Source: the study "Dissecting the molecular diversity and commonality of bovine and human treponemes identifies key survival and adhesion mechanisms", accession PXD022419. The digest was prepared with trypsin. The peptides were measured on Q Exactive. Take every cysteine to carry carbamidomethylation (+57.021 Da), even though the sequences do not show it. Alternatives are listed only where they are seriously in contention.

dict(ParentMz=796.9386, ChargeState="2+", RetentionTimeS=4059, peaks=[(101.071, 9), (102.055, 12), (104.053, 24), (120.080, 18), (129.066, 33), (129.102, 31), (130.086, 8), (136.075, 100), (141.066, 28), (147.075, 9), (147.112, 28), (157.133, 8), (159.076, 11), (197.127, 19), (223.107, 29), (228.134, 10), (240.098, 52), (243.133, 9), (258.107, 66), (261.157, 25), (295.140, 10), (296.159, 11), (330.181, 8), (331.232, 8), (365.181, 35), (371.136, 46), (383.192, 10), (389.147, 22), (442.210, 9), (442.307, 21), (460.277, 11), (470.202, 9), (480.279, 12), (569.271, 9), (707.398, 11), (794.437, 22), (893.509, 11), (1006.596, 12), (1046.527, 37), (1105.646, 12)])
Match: EQMVVLVSNLGYIK (99%)
Modifications: none | Chemical formula: C72H121N17O21S | Monoisotopic mass: 1591.8644 Da | Precursor error: -1.1 ppm | Bonds covered: 9 of 13 | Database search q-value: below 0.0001 | Protein: DNA gyrase subunit A (gyrA, A0AA87NPH2) | Order not shown by the fragments: E1-Q2, N9-L10, G11-I13
Fragment annotation:
101.071: imm. Q
102.055: a1
104.053: imm. M
129.102: y1-H2O
130.086: y1-NH3
136.075: imm. Y
147.112: y1
228.134: int(NL)
240.098: b2-H2O
258.107: b2
330.181: int(MVV)
371.136: b3-H2O
389.147: b3
470.202: b4-H2O
480.279: y4
569.271: b5-H2O
707.398: y6
794.437: y7
893.509: y8
1006.596: y9
1105.646: y10